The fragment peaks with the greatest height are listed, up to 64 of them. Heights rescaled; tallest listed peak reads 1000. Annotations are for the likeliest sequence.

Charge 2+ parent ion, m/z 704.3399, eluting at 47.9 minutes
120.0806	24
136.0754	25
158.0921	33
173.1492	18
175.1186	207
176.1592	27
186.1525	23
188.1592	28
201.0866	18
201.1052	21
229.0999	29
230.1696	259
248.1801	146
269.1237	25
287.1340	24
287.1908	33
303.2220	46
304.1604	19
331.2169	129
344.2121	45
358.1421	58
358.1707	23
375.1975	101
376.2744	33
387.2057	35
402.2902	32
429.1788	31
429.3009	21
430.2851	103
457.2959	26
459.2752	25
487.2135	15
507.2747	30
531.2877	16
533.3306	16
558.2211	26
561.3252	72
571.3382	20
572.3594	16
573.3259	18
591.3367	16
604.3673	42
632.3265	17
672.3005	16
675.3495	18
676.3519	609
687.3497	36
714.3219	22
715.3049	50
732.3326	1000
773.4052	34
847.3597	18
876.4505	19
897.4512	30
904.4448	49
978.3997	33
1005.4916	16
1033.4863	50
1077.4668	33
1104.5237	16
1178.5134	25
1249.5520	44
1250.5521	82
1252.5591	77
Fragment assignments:
175.1186,y1 +R
304.1604,y2 +E
375.1975,y3 +A
732.3326,y6 +PME
847.3597,y7 +D
978.3997,y8 +M
1077.4668,y9 +V
331.2169,b1 +[TMT6plex]-T
430.2851,b2 +V
561.3252,b3 +M
676.3519,b4 +D
773.4052,b5 +P
904.4448,b6 +M
1033.4863,b7 +E
1104.5237,b8 +A
158.0921,y1-NH3
287.1340,y2-NH3
358.1707,y3-NH3
487.2135,y4-NH3
714.3219,y6-H2O
715.3049,y6-NH3
303.2220,a1
402.2902,a2
533.3306,a3
876.4505,a6
1005.4916,a7
201.0866,internal EA
201.1052,internal PM-CO
229.0999,internal PM
358.1421,internal PME
429.1788,internal PMEA
558.2211,internal PMEAE
230.1696,cleaved tag
Potential peptides:
#1 [TMT6plex]-TVMDPMEAER	very strong
Mods: a TMT 6/10/11-plex tag on the N-terminus
Mass error: -6.0 ppm
Intensity explained: 76%
Bonds covered: 9 of 9
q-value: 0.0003
Organism: Drosophila melanogaster

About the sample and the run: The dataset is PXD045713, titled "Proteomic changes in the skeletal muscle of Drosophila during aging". Taxon: Drosophila melanogaster. The digestion used trypsin. MS/MS on Orbitrap Fusion, fragmentation by HCD.